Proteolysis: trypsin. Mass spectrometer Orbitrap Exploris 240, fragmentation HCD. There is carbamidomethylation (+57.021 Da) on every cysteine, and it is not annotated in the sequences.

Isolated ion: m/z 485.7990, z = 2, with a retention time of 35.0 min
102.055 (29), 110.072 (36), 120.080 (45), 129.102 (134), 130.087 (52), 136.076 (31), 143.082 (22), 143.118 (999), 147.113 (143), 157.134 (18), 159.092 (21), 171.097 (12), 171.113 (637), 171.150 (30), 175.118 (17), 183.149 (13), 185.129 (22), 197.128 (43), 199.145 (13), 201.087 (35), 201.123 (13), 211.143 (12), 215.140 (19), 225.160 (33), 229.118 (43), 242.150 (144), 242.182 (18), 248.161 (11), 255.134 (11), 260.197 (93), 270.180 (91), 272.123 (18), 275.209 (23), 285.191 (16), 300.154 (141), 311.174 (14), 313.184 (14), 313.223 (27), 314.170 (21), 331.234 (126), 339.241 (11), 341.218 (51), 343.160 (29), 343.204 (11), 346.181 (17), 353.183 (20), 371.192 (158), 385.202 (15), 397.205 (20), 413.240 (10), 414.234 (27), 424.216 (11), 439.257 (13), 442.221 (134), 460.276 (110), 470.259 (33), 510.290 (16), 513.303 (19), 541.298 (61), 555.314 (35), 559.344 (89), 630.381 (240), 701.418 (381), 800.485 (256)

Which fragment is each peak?
147.113,y1
260.197,y2
331.234,y3
460.276,y4
559.344,y5
630.381,y6
701.418,y7
800.485,y8
171.113,b2
270.180,b3
341.218,b4
129.102,y1-H2O
130.087,y1-NH3
313.223,y3-H2O
143.118,a2
143.082,internal AA
157.134,internal AL-CO
171.150,internal VV-CO
185.129,internal AL
199.145,internal VV
201.087,internal EA
201.123,internal VE-CO
229.118,internal VE
242.150,internal VAA
300.154,internal AVE
314.170,internal EAL
371.192,internal AAVE
413.240,internal VEAL
102.055,imm. E

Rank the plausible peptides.
AVVAAVEALK
Estimated confidence: firm
Competing matches: n/a

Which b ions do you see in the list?
b2, b3 and b4.